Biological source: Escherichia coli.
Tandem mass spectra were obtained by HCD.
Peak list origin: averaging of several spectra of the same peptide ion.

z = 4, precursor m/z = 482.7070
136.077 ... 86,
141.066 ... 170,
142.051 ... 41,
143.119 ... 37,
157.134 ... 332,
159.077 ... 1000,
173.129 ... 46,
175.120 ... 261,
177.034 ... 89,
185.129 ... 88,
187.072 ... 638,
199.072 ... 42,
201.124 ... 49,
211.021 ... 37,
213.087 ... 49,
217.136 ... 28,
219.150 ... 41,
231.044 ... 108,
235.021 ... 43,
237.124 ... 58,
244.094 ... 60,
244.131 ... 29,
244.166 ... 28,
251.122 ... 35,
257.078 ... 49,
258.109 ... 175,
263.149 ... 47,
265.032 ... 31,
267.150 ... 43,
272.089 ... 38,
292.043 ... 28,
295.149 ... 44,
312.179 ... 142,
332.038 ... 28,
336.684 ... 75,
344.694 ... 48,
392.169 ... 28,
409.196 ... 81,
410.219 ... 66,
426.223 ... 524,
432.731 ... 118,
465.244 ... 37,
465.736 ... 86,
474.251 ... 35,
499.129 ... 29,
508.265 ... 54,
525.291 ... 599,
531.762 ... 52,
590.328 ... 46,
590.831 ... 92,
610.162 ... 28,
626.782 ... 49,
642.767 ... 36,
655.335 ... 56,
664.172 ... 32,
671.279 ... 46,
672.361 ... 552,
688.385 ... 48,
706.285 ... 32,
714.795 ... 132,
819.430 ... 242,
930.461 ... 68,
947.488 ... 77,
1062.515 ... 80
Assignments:
* 157.134 = AL-CO internal
* 159.077 = a2
* 173.129 = LS-CO internal
* 175.120 = y1
* 185.129 = AL internal
* 187.072 = b2
* 201.124 = LS internal
* 244.094 = DQ internal
* 258.109 = b3
* 263.149 = y4++
* 295.149 = y2-NH3
* 312.179 = y2
* 336.684 = y5++
* 409.196 = y3-NH3
* 410.219 = y6++
* 426.223 = y3
* 465.736 = y7-NH3++
* 474.251 = y7++
* 508.265 = y4-NH3
* 525.291 = y4
* 531.762 = y8++
* 655.335 = y5-NH3
* 672.361 = y5
* 819.430 = y6
* 930.461 = y7-NH3
* 947.488 = y7
* 1062.515 = y8
Proposed peptides: {"DAALSC(+305.07)DQFFVNHR": 0.99}
Modifications: glutathionylation on C6
Chemical formula: C80H118N24O28S2
Theoretical neutral mass: 1926.7989 Da
Protein: Small ribosomal subunit protein uS2 (rpsB, P0A7V0)
Protein's organism: Escherichia coli